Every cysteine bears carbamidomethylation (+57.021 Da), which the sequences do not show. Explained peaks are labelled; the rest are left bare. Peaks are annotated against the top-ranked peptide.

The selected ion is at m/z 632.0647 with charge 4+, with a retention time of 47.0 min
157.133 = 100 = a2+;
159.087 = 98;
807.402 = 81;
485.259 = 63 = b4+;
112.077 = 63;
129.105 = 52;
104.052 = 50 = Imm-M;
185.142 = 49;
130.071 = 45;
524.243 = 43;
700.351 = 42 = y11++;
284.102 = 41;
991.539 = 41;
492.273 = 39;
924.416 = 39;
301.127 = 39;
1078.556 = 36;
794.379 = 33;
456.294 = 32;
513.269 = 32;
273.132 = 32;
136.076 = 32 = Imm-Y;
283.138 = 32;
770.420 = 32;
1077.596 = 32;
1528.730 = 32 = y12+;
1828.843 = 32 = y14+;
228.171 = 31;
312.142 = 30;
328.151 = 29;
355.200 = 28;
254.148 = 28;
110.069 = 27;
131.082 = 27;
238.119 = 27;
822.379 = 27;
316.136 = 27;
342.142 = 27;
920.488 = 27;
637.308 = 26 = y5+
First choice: AIWNVINWENVTERYMACKK
Certainty: strong
Alternative assignments: none found
Monoisotopic mass: 2524.2355 Da
Mass error: -2.3 ppm
Protein match: Superoxide dismutase [Mn], mitochondrial (SOD2, P04179)
Protein positions: 203-222
Taxon: Homo sapiens
Order not shown by the fragments: A1-N4, V5-I6, N7-W8, N10-Y15, M16-K20

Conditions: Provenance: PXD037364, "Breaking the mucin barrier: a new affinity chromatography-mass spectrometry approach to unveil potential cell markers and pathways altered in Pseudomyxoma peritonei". Species in the dataset: Homo sapiens and Trypanosoma cruzi cruzi. The peptides result from digestion with trypsin. Acquisition instrument: TripleTOF 6600.